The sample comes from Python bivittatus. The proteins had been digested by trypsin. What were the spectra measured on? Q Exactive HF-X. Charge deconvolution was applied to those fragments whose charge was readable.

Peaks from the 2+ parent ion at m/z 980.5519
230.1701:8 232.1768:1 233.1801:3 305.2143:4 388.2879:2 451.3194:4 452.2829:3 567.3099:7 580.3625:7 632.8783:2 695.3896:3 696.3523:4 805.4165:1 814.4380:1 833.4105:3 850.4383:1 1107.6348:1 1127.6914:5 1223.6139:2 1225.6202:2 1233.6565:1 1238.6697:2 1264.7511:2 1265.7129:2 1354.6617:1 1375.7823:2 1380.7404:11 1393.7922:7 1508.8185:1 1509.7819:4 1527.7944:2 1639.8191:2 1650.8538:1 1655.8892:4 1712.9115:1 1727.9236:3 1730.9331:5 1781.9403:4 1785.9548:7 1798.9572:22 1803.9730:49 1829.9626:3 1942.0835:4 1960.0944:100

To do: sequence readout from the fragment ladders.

For precursor m/z 980.5519 and charge 2+: neutral mass 1959.089 Da.

The y ions, taken from the C-terminus, build up from water plus a proton (19.018):
y1 451.3194: +432.3016 = K(+304.21)
y2 580.3625: +129.0431 = E
y3 695.3896: +115.0271 = D
y4 1127.6914: +432.3018 = K(+304.21)
y5 1264.7511: +137.0597 = H
y6 1393.7922: +129.0411 = E
y7 1508.8185: +115.0263 = D
Interval from the last y ion to the full peptide (MH+): 451.28 = F with the terminal +304.21

Starting from a proton (1.007), the b series reads from the N-terminus:
b1 452.2829: +451.2756 = F with the terminal +304.21
b2 567.3099: +115.0270 = D
b3 696.3523: +129.0424 = E
b4 833.4105: +137.0582 = H
b5 1265.7129: +432.3024 = K(+304.21)
b6 1380.7404: +115.0275 = D
b7 1509.7819: +129.0415 = E
Mass difference, last b ion to MH+ minus H2O: 432.30 = K(+304.21)

The peptide comes out as [TMTpro]-FDEHK[TMTpro]DEK[TMTpro], calculated mass 1959.088 Da.

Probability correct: 99%
Annotated peaks: 305.21 -> intact tag; 451.32 -> y1; 452.28 -> b1; 567.31 -> b2; 580.36 -> y2; 632.88 -> y5++; 695.39 -> y3; 696.35 -> b3; 805.42 -> a4; 814.44 -> internal DEHK[TMTpro]; 833.41 -> b4; 1127.69 -> y4; 1264.75 -> y5; 1265.71 -> b5; 1375.78 -> y6-H2O; 1380.74 -> b6; 1393.79 -> y6; 1508.82 -> y7; 1509.78 -> b7; 1960.09 -> precursor